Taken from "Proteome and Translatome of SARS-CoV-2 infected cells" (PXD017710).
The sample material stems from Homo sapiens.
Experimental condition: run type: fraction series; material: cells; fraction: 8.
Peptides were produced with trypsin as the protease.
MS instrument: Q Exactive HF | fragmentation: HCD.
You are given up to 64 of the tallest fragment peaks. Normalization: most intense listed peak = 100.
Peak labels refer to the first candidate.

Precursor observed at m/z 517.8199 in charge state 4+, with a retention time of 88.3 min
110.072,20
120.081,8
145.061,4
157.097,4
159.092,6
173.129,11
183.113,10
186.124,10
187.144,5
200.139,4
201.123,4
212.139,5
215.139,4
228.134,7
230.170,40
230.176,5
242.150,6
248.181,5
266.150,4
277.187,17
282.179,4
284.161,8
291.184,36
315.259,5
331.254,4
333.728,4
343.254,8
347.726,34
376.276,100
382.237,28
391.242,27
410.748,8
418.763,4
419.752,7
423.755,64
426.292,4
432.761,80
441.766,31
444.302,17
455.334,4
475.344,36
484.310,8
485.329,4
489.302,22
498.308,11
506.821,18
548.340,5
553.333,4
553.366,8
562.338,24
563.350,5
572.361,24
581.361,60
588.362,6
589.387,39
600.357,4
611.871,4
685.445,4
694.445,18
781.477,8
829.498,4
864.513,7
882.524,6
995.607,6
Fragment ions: 376.276 y1; 475.344 y2; 589.387 y3; 343.254 b1; 444.302 b2; 581.361 b3; 291.184 b3++; 694.445 b4; 347.726 b4++; 781.477 b5; 391.242 b5++; 882.524 b6; 441.766 b6++; 995.607 b7; 498.308 b7++; 562.338 b8++; 611.871 b9++; 572.361 y3-NH3; 685.445 y4-NH3; 829.498 y6-NH3; 426.292 b2-H2O; 563.350 b3-H2O; 282.179 b3-H2O++; 382.237 b5-H2O++; 864.513 b6-H2O; 432.761 b6-H2O++; 489.302 b7-H2O++; 553.333 b8-H2O++; 315.259 a1; 553.366 a3; 145.061 GS internal; 157.097 VG internal; 173.129 LS-CO internal; 183.113 LS-H2O internal; 187.144 TL-CO internal; 200.139 QV-CO internal; 201.123 LS internal; 215.139 TL internal; 228.134 QV internal; 242.150 LQ internal; 110.072 imm. H; 230.170 tag ion
Top candidate: [TMT6plex]-ITHLSTLQVGSLNVK[TMT6plex]
Estimated confidence: 0.99
Mods: a TMT 6/10/11-plex tag on the N-terminus and a TMT 6/10/11-plex tag on K15
Formula: C87[13C]8H164N22[15N]2O26
Share of listed intensity explained: 79%
Backbone bonds with an ion: 12 of 14
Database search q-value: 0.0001
From protein: Hydroxyacylglutathione hydrolase, mitochondrial (HAGH, Q16775)
Residues: 137-151
Taxon: Homo sapiens
Order not fixed by the main ion series: G10-L12